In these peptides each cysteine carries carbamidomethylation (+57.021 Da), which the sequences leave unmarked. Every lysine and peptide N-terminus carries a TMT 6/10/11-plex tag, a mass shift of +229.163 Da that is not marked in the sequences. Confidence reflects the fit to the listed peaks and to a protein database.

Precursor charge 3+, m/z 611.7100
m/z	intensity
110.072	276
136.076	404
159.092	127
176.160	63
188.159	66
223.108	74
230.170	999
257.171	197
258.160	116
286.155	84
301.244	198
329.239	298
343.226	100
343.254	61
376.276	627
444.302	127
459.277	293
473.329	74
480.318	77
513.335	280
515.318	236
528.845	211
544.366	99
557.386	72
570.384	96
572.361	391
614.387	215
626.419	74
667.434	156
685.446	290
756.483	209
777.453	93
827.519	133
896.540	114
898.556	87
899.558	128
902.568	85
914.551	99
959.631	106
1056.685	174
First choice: VWVYPPEKK
Posterior probability: 0.90
Modified residues: only the fixed ones
Molecular formula: C81[13C]12H144N15[15N]3O19
Precursor mass error: -4.7 ppm
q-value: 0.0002
Precursor neutral mass: 1832.108 Da
Labelled peaks:
110.072	276	?
136.076	404	Imm-Y
159.092	127	Imm-W
176.160	63	?
188.159	66	?
223.108	74	?
230.170	999	tag ion
257.171	197	?
258.160	116	?
286.155	84	?
301.244	198	a1
329.239	298	b1
343.226	100	?
343.254	61	?
376.276	627	y1
444.302	127	?
459.277	293	?
473.329	74	?
480.318	77	y4²⁺
513.335	280	?
515.318	236	b2
528.845	211	y5²⁺
544.366	99	?
557.386	72	?
570.384	96	?
572.361	391	?
614.387	215	b3
626.419	74	?
667.434	156	?
685.446	290	?
756.483	209	?
777.453	93	b4
827.519	133	?
896.540	114	?
898.556	87	?
899.558	128	?
902.568	85	?
914.551	99	?
959.631	106	y4
1056.685	174	y5

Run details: Taxon: Mus musculus. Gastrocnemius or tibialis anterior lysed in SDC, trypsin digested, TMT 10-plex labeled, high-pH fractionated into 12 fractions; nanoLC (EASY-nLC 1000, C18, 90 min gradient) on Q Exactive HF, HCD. Recorded for this sample: material: skeletal muscle. Proteolysis: trypsin. Tandem mass spectra were obtained on Q Exactive HF.